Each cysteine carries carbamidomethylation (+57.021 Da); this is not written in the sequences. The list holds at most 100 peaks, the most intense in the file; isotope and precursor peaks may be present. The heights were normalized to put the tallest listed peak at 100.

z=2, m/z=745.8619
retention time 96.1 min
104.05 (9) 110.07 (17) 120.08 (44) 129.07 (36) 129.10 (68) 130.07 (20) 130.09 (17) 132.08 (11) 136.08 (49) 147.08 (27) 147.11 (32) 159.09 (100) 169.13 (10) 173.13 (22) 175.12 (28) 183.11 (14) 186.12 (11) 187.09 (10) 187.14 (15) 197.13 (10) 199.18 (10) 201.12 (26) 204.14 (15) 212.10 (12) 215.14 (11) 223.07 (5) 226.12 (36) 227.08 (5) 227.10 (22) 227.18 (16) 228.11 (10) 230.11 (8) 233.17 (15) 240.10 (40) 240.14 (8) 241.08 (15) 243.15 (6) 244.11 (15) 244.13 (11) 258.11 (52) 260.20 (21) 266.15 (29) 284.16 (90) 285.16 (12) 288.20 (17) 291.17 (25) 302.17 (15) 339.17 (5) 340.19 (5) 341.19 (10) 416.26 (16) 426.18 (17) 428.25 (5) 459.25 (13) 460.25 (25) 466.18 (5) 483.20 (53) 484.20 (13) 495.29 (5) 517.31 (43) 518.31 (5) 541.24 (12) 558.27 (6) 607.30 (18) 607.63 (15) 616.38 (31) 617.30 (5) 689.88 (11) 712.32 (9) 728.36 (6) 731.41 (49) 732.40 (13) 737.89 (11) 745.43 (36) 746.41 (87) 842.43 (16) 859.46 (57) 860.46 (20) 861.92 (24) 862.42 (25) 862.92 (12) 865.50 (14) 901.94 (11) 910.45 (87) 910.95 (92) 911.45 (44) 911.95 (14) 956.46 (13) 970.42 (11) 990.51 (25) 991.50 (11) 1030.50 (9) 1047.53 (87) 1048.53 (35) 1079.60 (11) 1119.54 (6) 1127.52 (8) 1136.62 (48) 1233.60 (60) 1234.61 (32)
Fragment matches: 175.12 is y1 | 288.20 is y2 | 416.26 is y3 | 517.31 is y4 | 616.38 is y5 | 731.41 is y6 | 859.46 is y7 | 990.51 is y8 | 1047.53 is y9 | 1233.60 is y10 | 258.11 is b2 | 842.43 is y7-NH3 | 1030.50 is y9-NH3 | 240.10 is b2-H2O | 241.08 is b2-NH3 | 426.18 is b3-H2O | 483.20 is b4-H2O | 230.11 is a2 | 104.05 is Imm-M | 159.09 is Imm-W | 484.20 is b4-H2O iso1 | 518.31 is y4 iso1 | 732.40 is y6 iso1 | 860.46 is y7 iso1 | 1048.53 is y9 iso1 | 1234.61 is y10 iso1
Ranking:
* EQWGMQDVTQLR (99%)
Elemental formula: C63H99N19O21S
Theoretical neutral mass: 1489.6984 Da
Backbone bonds with an ion: 10 of 11
Protein match: Uncharacterized protein (NEMVEDRAFT_v1g246312, A7SN52)
Taxon: Nematostella vectensis
Termini: one end was not made by the enzyme
Residues the ladder does not order: E1-Q2

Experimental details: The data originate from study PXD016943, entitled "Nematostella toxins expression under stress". Sample origin: Nematostella vectensis. Experimental condition: material: whole polyps (3 females pooled); strain: North Carolina population; treatment: control (20 °C, normal conditions). Digestion enzyme: trypsin. The instrument in this experiment was Q Exactive; ions were fragmented by HCD.